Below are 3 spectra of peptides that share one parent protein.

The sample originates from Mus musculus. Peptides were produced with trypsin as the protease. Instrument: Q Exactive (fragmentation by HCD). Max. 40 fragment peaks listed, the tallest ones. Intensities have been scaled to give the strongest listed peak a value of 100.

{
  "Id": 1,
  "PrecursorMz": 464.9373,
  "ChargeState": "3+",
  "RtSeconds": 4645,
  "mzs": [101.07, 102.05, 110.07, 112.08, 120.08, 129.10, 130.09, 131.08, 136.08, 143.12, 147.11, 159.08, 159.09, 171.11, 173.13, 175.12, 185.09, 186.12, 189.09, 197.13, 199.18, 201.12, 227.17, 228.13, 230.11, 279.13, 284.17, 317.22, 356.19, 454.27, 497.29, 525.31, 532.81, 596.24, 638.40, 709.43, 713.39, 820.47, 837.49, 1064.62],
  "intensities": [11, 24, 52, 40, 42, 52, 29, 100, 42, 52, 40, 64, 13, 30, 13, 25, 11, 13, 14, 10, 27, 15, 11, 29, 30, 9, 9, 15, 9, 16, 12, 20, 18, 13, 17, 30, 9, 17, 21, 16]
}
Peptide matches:
1) SAAVAK(+27.99)QALAHGLK (very likely, 90%)
Fragment annotation:
ion	m/z
imm(Q)	101.07
imm(H)	110.07
y1-H2O	129.10
y1-NH3	130.09
a2	131.08
internal AV-CO	143.12
y1	147.11
b2	159.08
internal AV	171.11
internal AK(+27.99)	228.13
b3	230.11
y3	317.22
internal AK(+27.99)Q	356.19
y4	454.27
y9++	497.29
y5	525.31
y10++	532.81
y6	638.40
y7	709.43
y8-NH3	820.47
y8	837.49
y10	1064.62

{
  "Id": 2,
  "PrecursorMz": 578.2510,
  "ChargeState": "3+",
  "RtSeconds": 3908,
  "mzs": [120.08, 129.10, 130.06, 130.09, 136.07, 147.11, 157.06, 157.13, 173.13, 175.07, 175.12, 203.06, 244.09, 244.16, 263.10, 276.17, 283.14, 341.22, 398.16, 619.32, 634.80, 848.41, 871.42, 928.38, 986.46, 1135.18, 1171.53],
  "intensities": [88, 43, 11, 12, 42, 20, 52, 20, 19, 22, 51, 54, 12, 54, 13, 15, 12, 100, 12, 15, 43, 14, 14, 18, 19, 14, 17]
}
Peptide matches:
1) SDFDPGQDTYQ(+0.98)HPPK (very likely, 95%)
Fragment annotation:
ion	m/z
imm(F)	120.08
y1-H2O	129.10
y1-NH3	130.09
imm(Y)	136.07
y1	147.11
a2	175.07
b2	203.06
internal QD	244.09
y2	244.16
internal DF	263.10
internal PGQ	283.14
y3	341.22
internal DPGQ	398.16
y11++	634.80
y7	871.42
y8	986.46
y10	1171.53

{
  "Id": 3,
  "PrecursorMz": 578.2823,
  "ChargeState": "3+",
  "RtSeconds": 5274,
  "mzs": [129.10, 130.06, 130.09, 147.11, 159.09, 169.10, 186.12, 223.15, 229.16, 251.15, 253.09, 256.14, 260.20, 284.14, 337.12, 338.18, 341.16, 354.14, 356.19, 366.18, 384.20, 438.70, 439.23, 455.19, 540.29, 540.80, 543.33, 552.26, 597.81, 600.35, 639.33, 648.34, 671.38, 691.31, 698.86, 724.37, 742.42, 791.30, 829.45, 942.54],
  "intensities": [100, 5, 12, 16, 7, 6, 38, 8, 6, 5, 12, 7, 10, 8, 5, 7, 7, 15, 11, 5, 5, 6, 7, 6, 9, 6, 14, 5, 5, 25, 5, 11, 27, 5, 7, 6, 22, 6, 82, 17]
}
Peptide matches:
1) GKC(+47.98)TTDHISAAGPWLK (very likely, 90%)
Fragment annotation:
ion	m/z
y1-H2O	129.10
y1-NH3	130.09
y1	147.11
imm(W)	159.09
b2-NH3	169.10
b2	186.12
internal HI-CO	223.15
internal HI	251.15
internal DH	253.09
internal PW-CO	256.14
y2	260.20
internal PW	284.14
b3	337.12
internal HIS	338.18
internal GPW	341.16
internal TDH	354.14
internal DHI	366.18
internal TTDH	455.19
y4	543.33
y11++	597.81
y5	600.35
y12-H2O++	639.33
y12++	648.34
y6	671.38
y13++	698.86
y7	742.42
b7	791.30
y8	829.45
y9	942.54

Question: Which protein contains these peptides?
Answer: Aconitate hydratase, mitochondrial (Aco2, Q99KI0).

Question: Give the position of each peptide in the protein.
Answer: SAAVAKQALAHGLK (396-409), SDFDPGQDTYQHPPK (535-549), GKCTTDHISAAGPWLK (590-605).

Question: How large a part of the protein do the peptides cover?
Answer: The coverage comes to 45 of 780 residues, or 6%.